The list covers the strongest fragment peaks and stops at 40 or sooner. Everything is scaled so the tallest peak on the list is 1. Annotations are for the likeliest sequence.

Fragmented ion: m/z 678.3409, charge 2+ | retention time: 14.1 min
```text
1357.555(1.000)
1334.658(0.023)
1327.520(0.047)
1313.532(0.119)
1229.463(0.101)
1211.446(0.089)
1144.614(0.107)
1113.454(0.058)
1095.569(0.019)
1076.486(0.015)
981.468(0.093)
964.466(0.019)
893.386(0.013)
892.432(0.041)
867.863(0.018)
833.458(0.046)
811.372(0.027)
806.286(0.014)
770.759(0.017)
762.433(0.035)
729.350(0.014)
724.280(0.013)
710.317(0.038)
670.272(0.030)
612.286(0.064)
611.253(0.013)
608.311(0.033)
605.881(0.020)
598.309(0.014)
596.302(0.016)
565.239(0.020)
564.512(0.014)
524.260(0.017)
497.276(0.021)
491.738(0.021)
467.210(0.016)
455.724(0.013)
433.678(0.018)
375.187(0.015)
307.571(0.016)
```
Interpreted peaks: 375.187 [y3 +IEN]; 611.253 [b6]; 710.317 [b7 +V]; 811.372 [b8 +T]; 455.724 [b9++ +V]; 981.468 [b10 +A]; 892.432 [b9-H2O]; 964.466 [b10-NH3]
Sequences that fit:
1) SGTNNHVTVAIEN (confidence 90%)
PTMs: none
Chemical formula: C55H90N18O22
Share of listed intensity explained: 11%
Cleavages seen: 5 of 12
Source protein: Palmitoyltransferase ZDHHC20 (ZDHHC20, Q5W0Z9)
Position in protein: 353-365
Residues whose order the peaks leave open: S1-H6, I11-N13

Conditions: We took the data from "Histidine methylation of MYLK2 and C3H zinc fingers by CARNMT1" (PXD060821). Species listed for the study: Caenorhabditis elegans and Homo sapiens. Sample conditions: strain: Flp-In T-REx 293 (HEK293-derived). Protease used: trypsin. Instrument: timsTOF Pro.